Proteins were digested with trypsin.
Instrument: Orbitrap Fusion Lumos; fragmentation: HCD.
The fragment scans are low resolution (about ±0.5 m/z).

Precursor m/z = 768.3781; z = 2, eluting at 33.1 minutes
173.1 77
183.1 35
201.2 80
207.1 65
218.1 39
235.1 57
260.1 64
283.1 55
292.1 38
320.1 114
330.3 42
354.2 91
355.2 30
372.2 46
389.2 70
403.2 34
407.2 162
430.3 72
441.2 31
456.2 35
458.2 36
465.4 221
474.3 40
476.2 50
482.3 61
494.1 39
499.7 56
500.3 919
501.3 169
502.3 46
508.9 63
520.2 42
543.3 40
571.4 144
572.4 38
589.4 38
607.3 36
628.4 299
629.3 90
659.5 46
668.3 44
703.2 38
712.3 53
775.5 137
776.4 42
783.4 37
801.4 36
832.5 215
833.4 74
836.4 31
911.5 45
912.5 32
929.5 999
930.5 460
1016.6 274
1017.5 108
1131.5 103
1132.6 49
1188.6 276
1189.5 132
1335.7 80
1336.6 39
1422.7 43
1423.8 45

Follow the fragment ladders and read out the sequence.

Charge 2+ and m/z 768.3781 put the neutral mass of the precursor at 1534.742 Da.

y series, read from the C-terminus, beginning at water plus a proton (19.018):
y2 218.1: +199.1 = a gap that could be A + K/Q
y 403.2: +185.1 = a gap that could be A + N, or G + K/Q
y 500.3: +97.1 = P
y 571.4: +71.1 = A
y 628.4: +57.0 = G
y 775.5: +147.1 = F
y 832.5: +57.0 = G
y 929.5: +97.0 = P
y 1016.6: +87.1 = S
y 1131.5: +114.9 = D
y 1188.6: +57.1 = G
y 1335.7: +147.1 = F
y 1422.7: +87.0 = S
Last y ion to MH+: 113.0 = L/I

b ladder, starting at 1.007 for a proton, read from the N-terminus:
b 520.2: +519.2 = a gap (residues unknown)
b 607.3: +87.1 = S

Reading, N- to C-terminus: LSFGDSPGFGAP[gap 185.1][gap 199.1] (unresolved stretches are given as masses). I and L are not distinguished.

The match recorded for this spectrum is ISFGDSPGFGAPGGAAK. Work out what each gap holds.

GGA accounts for the 185.1 gap (calc. 185.080).
AK accounts for the 199.1 gap (calc. 199.132).
Peptide mass: 1534.742 Da (calculated).

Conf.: confident, 99%
Identified fragments: 173.1 = a2+ | 183.1 = b2-H2O+ | 218.1 = y2+ | 320.1 = a3+ | 330.3 = b3-H2O+ | 403.2 = y5+ | 465.4 = y11++ | 482.3 = y6-H2O+ | 500.3 = y6+ | 501.3 = y6+ M+1 | 508.9 = y12++ | 520.2 = b5+ | 571.4 = y7+ | 572.4 = y7+ M+1 | 589.4 = b6-H2O+ | 607.3 = b6+ | 628.4 = y8+ | 629.3 = y8+ M+1 | 775.5 = y9+ | 776.4 = y9+ M+1 | 832.5 = y10+ | 833.4 = y10+ M+1 | 911.5 = y11-H2O+ | 929.5 = y11+ | 930.5 = y11+ M+1 | 1016.6 = y12+ | 1017.5 = y12+ M+1 | 1131.5 = y13+ | 1132.6 = y13+ M+1 | 1188.6 = y14+ | 1189.5 = y14+ M+1 | 1335.7 = y15+ | 1336.6 = y15+ M+1 | 1422.7 = y16+ | 1423.8 = y16+ M+1